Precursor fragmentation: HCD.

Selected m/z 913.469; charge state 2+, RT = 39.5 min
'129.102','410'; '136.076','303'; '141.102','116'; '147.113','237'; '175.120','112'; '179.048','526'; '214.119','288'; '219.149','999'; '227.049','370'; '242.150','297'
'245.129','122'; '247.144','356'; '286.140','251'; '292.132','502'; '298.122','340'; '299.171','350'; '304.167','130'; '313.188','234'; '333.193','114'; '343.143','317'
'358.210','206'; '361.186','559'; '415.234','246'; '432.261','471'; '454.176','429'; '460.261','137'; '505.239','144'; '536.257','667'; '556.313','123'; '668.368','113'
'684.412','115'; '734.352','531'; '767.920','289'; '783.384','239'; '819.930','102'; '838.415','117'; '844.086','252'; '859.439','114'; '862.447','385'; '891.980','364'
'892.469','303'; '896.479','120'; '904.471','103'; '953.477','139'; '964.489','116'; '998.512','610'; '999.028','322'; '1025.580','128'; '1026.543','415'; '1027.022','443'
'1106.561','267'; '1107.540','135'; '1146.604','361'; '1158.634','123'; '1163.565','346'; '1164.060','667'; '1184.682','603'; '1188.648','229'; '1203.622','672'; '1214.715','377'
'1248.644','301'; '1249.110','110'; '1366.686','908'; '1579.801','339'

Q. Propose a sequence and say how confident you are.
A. FVGGVYGGNIKPTPFLC[Carbamidomethyl], 0.99

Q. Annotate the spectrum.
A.
  179.048 y(1) +C[Carbamidomethyl]
  292.132 y(2) +L
  536.257 y(4) +PF
  734.352 y(6) +PT
  862.447 y(7) +K
  1146.604 y(10) +GNI
  1203.622 y(11) +G
  1366.686 y(12) +Y
  1579.801 y(15) +GGV
  247.144 b(2) +FV
  304.167 b(3) +G
  361.186 b(4) +G
  460.261 b(5) +V
  964.489 b(10)
  767.920 b(15)++
  219.149 a(2)
  333.193 a(4)
  432.261 a(5)
  904.471 p-H2O++
  214.119 int VGG
  313.188 int VGGV
  556.313 int PTPFL
  136.076 immonium Y